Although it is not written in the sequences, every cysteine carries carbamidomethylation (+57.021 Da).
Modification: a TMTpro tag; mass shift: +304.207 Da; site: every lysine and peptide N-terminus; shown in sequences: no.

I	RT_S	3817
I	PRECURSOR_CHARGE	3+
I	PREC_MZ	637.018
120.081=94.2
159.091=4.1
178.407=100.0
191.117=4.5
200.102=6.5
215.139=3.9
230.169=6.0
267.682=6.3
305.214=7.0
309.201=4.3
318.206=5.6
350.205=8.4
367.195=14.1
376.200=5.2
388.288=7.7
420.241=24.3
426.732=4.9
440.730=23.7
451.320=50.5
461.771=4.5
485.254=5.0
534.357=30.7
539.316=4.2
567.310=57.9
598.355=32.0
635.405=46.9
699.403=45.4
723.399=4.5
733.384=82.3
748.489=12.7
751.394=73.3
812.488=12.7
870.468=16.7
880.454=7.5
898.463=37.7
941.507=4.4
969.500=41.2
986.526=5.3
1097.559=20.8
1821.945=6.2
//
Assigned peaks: 120.081 immonium F | 200.102 int(AQ) | 215.139 int(LT) | 305.214 intact tag | 318.206 y3-CH4SO^2+ | 350.205 y3^2+ | 420.241 b1 | 451.320 y1 | 461.771 y5-H2O^2+ | 534.357 y2-CH4SO | 539.316 a2 | 567.310 b2 | 598.355 y2 | 635.405 y3-CH4SO | 699.403 y3 | 723.399 a4 | 733.384 b4-H2O | 748.489 y4-CH4SO | 751.394 b4 | 812.488 y4 | 870.468 a5 | 880.454 b5-H2O | 898.463 b5 | 941.507 a6 | 969.500 b6 | 1097.559 b7
Best candidate: DFPSFAQLTM(ox)K
Match confidence: confident
Mods: oxidation on M10 | Cleavages seen: 9 of 10 | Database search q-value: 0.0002 | From protein: Diphosphomevalonate decarboxylase (MVD, P53602) | Position in protein: 248-258

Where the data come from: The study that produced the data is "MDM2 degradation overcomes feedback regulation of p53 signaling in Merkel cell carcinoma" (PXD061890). The sample was taken from Homo sapiens. The proteins underwent trypsin digestion. Instrument: Orbitrap Fusion Lumos, HCD.